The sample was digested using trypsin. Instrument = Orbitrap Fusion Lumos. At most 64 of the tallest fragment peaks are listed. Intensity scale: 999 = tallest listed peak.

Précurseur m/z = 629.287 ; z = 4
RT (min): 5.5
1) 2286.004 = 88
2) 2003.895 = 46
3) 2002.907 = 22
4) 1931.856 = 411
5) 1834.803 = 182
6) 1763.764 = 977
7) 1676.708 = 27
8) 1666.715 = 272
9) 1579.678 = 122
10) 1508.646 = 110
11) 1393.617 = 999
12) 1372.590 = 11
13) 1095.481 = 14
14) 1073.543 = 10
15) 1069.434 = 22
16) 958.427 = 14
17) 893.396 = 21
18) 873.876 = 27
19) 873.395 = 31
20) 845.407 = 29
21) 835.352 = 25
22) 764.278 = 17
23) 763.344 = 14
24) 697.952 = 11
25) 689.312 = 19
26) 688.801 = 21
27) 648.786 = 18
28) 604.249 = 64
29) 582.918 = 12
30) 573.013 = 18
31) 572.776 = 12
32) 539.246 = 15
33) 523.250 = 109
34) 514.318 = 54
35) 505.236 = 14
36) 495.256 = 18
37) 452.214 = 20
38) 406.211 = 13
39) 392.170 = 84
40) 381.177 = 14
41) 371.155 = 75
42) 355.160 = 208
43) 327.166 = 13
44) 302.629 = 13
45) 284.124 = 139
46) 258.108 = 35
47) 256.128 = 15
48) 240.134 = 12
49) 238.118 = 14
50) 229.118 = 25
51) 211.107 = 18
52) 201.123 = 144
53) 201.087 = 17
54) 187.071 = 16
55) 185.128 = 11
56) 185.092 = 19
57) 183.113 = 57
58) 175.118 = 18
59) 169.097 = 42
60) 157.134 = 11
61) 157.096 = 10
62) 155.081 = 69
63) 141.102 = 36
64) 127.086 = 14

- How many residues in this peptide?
  Peptide length = 24 residues.

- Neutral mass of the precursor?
  2513.119 Da, found by subtracting 1.00728 from the m/z and multiplying the difference by 4.

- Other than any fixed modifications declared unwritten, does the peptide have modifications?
  Yes, list carbamidomethylation on C19 and carbamidomethylation on C22.

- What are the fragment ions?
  {"127.09": "PG-CO internal", "141.10": "AP-CO internal", "155.08": "PG internal", "157.10": "PS-CO internal", "169.10": "AP internal", "175.12": "y1", "185.09": "PS internal", "187.07": "GE internal", "201.09": "EA internal", "201.12": "a2", "211.11": "b2-H2O", "229.12": "b2", "238.12": "APS-H2O internal", "240.13": "APA internal", "256.13": "APS internal", "258.11": "GEA internal", "284.12": "PGE internal", "302.63": "y5 2+", "327.17": "APSA internal", "355.16": "PGEA internal", "371.16": "PSAD internal", "392.17": "y3", "452.21": "PGEAP internal", "523.25": "PGEAPA internal", "539.25": "PAPSAD internal", "604.25": "y5", "648.79": "y11 2+", "688.80": "y12-NH3 2+", "764.28": "y6", "873.88": "y16-NH3 2+", "1069.43": "y9", "1393.62": "y12", "1508.65": "y13", "1579.68": "y14", "1666.72": "y15", "1763.76": "y16", "1834.80": "y17", "1931.86": "y18", "2002.91": "y19", "2003.90": "y19 isotope", "2286.00": "y22"}

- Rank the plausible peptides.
  EVPGEAPAPSADPARPHAC[Carbamidomethyl]PDC[Carbamidomethyl]GR
Confidence: 99%